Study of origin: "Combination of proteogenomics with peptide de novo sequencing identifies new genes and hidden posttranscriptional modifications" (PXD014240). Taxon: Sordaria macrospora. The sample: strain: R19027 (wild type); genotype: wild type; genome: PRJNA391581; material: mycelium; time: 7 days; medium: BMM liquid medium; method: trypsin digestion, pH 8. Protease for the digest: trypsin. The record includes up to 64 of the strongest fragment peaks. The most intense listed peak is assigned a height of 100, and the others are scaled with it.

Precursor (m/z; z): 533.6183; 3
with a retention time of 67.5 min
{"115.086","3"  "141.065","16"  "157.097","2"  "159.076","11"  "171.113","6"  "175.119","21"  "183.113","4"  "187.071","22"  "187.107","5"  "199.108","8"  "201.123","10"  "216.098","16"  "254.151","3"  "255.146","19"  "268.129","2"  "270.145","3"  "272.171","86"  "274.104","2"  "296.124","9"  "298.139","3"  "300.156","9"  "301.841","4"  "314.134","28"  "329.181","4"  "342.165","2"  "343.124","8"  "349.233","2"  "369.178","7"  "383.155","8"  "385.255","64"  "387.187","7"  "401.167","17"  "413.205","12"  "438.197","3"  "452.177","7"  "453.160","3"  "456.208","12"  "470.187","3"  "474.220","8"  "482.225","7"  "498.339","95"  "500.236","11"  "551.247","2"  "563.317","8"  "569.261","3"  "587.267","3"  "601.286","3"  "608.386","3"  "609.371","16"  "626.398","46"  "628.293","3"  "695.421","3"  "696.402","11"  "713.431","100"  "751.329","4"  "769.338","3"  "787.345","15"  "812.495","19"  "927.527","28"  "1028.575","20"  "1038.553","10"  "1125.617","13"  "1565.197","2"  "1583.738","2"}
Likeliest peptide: ADLSSPTDVSQLIPR (very high)
Modified residues: none
Monoisotopic mass: 1597.8312 Da
Precursor error: +1.2 ppm
Bond coverage: 13 of 14
Taxon: Sordaria macrospora
Residues the ladder does not order: A1-D2
Fragment assignments:
a2+	159.076
int. PT-CO	171.113
y1+	175.119
int. LS-H2O	183.113
b2+	187.071
int. VS	187.107
int. PT	199.108
int. LS	201.123
int. SQ	216.098
y2-NH3+	255.146
y2+	272.171
int. PTD-H2O	296.124
b3+	300.156
int. PTD	314.134
int. SQL	329.181
b4-H2O+	369.178
y3+	385.255
b4+	387.187
int. SPTD	401.167
int. PTDV	413.205
b5-H2O+	456.208
b5+	474.220
y4+	498.339
int. PTDVS	500.236
y10++	563.317
y5-NH3+	609.371
y5+	626.398
int. PTDVSQ	628.293
y6-H2O+	695.421
y6-NH3+	696.402
y6+	713.431
b8-H2O+	769.338
b8+	787.345
y7+	812.495
y8+	927.527
y9+	1028.575
y10+	1125.617